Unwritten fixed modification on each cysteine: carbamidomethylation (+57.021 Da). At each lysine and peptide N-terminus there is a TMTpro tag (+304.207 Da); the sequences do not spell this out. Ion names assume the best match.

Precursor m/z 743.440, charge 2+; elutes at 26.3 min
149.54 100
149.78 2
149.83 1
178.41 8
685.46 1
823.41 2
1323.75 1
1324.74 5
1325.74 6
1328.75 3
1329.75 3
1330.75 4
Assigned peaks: b4 823.41
Rank 1: IMHDVIK plus a sodium ion in place of a proton (+21.982 Da), site not determined [possible, 40%]
Neutral mass: 1484.865 Da

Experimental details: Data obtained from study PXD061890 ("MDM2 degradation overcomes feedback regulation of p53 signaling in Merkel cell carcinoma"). The origin of the sample is Homo sapiens. The digesting enzyme was trypsin. Mass spectrometer: Orbitrap Fusion Lumos. Fragmentation method: HCD.